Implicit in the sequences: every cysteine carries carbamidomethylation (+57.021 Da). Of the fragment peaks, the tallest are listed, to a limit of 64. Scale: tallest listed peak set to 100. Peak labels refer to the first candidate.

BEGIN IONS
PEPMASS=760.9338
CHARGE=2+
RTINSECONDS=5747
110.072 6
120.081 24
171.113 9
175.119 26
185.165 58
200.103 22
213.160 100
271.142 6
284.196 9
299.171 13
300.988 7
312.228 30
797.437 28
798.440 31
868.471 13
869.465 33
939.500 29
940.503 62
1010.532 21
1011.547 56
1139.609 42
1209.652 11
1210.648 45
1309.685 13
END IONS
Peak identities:
- 120.081: imm. F
- 171.113: int VA
- 175.119: y1
- 185.165: a2
- 200.103: int AQ
- 213.160: b2
- 271.142: int AQA
- 284.196: int LVA
- 299.171: int VAQ
- 312.228: b3
- 797.437: y7
- 868.471: y8
- 939.500: y9
- 1010.532: y10
- 1209.652: y12
Proposed peptide: VLVAQAAAGFAAYLR
Reliability: very strong, 99%
Not ruled out: n/a
Modified residues: none
Calculated mass: 1519.8511 Da
Precursor error: +1.3 ppm
Matched intensity: 58%
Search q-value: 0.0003

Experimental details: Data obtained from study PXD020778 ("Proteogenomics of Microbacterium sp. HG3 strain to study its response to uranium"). organism=Microbacterium sp. Sample details: strain: HG3. The protease used was trypsin. For these measurements the instrument was Q Exactive HF.